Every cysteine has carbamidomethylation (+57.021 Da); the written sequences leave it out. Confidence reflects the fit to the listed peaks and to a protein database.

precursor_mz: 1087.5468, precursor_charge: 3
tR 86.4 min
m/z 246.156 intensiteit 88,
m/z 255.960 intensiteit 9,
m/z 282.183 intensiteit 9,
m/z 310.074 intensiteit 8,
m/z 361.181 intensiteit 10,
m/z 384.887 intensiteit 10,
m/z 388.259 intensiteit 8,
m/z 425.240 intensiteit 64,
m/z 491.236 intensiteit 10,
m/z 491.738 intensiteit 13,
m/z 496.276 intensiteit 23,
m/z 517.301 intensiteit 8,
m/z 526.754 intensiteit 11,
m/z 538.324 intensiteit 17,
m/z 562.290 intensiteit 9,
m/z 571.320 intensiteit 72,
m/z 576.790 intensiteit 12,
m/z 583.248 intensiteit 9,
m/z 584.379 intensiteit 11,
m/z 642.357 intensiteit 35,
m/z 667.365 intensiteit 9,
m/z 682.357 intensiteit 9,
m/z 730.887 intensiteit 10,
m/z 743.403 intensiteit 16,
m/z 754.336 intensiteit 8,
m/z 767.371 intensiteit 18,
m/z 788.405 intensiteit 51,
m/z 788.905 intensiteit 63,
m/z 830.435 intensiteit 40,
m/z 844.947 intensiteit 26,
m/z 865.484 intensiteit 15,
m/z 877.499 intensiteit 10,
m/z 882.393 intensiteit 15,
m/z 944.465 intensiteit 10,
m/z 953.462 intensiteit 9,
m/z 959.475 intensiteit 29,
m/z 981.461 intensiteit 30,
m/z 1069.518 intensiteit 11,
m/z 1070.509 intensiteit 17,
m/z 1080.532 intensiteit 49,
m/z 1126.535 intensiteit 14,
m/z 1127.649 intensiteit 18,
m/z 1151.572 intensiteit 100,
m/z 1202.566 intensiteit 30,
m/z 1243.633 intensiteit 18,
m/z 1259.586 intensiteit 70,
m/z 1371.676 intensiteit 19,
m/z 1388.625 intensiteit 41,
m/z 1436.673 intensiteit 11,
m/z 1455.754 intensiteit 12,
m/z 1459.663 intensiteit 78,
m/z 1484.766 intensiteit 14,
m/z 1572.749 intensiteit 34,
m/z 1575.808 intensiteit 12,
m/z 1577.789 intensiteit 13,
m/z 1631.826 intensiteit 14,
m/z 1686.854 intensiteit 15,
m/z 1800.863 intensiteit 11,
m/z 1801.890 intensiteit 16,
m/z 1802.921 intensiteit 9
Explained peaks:
1151.572	b11
246.156	y2
1459.663	y14
571.320	y5
1259.586	y12
425.240	internal PLVD
788.905	b15(2+) M+1
788.405	b15(2+)
1080.532	b10
1388.625	y13
830.435	y8
642.357	y6
1572.749	y15
1202.566	y11
981.461	b9
959.475	y9
844.947	b16(2+)
767.371	b7
1070.509	y10-NH3
538.324	internal PLVDI
743.403	y7
882.393	b8
1575.808	b15
1069.518	y10-H2O
1800.863	y17
730.887	b14(2+)
491.236	b9(2+)
361.181	y3
953.462	a9
282.183	internal APL
583.248	b5
Candidates, best first:
  HDKSDAIDVVAPLVDIIAEGDQESTAPIDAR, probability 99%
Modified residues: none
Mass error: -0.7 ppm
Intensity explained: 75%
From protein: PPi-type phosphoenolpyruvate carboxykinase 1 (PEPCK1, C4LY96)
Residues: 36-66
Organism: Entamoeba histolytica
Neutral mass: 3259.619 Da

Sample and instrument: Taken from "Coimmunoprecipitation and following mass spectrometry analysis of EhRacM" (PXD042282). The biological material was derived from Entamoeba histolytica HM-1:IMSS. Experimental condition: strain: HM-1:IMSS; material: trophozoites; genotype: HA-EhRacM overexpression; treatment: DSP crosslinking; medium: BIS medium; extract: anti-HA co-immunoprecipitation eluate. Peptides were produced with trypsin as the protease. The experiment used Orbitrap Fusion Lumos as its mass spectrometer.